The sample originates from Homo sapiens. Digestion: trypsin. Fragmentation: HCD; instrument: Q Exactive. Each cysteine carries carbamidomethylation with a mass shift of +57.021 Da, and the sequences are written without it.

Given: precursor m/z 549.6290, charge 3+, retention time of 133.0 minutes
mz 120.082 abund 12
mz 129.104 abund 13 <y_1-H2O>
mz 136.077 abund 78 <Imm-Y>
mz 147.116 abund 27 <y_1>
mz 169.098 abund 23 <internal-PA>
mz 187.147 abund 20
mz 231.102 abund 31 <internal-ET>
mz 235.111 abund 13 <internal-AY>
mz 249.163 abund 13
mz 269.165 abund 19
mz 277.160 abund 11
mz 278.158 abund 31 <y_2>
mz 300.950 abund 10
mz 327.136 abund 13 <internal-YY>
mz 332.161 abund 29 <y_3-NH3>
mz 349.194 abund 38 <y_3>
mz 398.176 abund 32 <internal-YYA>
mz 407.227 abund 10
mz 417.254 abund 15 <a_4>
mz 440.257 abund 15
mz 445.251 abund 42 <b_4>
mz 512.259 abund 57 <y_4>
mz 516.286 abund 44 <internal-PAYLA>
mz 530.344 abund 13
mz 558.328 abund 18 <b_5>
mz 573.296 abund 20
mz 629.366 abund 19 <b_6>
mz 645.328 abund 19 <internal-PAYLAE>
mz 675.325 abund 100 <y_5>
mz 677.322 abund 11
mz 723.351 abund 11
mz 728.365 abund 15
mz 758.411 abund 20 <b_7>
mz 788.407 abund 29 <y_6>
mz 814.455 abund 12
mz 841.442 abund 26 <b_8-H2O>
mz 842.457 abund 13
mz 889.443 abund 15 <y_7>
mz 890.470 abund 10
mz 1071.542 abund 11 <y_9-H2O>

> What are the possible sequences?
IPAYLAETLYYAMK
Probability correct: 0.99

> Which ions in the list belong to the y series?
y1, y2, y3, y4, y5, y6 and y7.

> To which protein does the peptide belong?
Annexin A5 (ANXA5, P08758), residues 247 to 260.

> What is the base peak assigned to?
The m/z 675.325 peak is y_5, meaning the last 5 residues (YYAMK), charge 1+.